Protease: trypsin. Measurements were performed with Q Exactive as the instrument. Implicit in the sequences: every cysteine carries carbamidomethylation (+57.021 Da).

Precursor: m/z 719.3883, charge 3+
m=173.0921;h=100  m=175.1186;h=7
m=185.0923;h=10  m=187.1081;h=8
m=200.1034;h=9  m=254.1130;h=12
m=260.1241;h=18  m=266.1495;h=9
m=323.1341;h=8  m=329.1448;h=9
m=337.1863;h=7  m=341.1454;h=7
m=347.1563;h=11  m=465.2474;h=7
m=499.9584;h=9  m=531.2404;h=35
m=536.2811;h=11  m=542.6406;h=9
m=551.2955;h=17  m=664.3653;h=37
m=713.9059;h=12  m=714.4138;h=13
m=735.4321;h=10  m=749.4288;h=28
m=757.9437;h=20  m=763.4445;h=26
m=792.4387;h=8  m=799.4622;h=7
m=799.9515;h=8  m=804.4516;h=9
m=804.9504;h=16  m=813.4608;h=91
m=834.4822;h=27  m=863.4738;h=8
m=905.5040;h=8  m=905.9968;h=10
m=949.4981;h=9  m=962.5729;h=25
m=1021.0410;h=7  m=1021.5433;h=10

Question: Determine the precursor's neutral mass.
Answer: Using (m/z − 1.00728) × 3, the mass is 2155.143 Da.

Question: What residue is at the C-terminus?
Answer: Proline (P).

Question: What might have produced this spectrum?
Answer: KGDLHLVAKPPAAGAAQPSSSGP
P(correct): 99%

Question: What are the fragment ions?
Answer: y2 at 173.0921, int(PS) at 185.0923, int(AQ) at 200.1034, y3 at 260.1241, int(PPA) at 266.1495, y4-H2O at 329.1448, int(PPAA) at 337.1863, y4 at 347.1563, int(PPAAGA) at 465.2474, y6 at 531.2404, b5 at 551.2955, b15++ at 713.9059, b15++ isotope at 714.4138, b16++ at 749.4288, b7 at 763.4445, b17-H2O++ at 804.4516, b17-NH3++ at 804.9504, b17++ at 813.4608, b8 at 834.4822, b19++ at 905.5040, b9 at 962.5729, b22++ at 1021.0410, b22++ isotope at 1021.5433

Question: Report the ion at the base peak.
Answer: m/z 173.0921 represents y2, namely the last 2 residues (GP), charge 1+.